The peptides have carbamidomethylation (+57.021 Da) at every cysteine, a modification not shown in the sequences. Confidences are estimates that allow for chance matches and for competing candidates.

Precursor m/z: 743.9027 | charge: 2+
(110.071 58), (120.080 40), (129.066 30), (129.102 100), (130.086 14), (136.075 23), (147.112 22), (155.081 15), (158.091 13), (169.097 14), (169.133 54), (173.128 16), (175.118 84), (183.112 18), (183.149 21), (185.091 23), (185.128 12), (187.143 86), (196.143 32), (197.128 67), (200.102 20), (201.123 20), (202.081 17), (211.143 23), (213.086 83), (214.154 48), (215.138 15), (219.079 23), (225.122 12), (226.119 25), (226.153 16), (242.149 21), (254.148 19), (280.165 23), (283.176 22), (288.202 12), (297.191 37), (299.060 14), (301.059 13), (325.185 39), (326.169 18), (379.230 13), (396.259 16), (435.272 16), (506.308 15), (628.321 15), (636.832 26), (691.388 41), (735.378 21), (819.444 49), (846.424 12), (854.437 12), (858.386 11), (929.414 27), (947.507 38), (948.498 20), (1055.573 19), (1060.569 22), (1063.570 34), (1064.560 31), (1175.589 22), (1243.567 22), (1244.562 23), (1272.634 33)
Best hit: TIPDLQQNAAFIR - 0.99
Modified residues: none
Chemical formula: C66H107N19O20
Theoretical neutral mass: 1485.7940 Da
Matched intensity: 31%
Cleavages seen: 8 of 12
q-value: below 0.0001
Protein: Inosine-5'-monophosphate dehydrogenase (guaB, A0A0K2G9X3)
Precursor neutral mass: 1485.791 Da
Order not shown by the fragments: T1-I2, P3-L5, N8-A9
Identified fragments: 175.118: y1; 288.202: y2; 435.272: y3; 506.308: y4; 691.388: y6; 819.444: y7; 947.507: y8; 636.832: y11(2+); 215.138: b2; 158.091: y1-17; 628.321: y11-17(2+); 197.128: b2-18; 187.143: a2; 735.378: prec-17(2+); 326.169: int(IPD); 120.080: immonium F

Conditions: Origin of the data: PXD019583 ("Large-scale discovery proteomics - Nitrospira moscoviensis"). The sample was prepared from Nitrospira moscoviensis. Sample conditions: run type: fraction series; strain: M-1; genome: NZ_CP011801.1; material: cells; medium: NOB mineral salts medium with nitrite; setting: membrane bioreactor, steady state; extract: soluble protein fraction, high pH reversed-phase fractionated; fraction: high pH fraction 6. The protein sample was treated with trypsin for digestion. Measured on Q Exactive.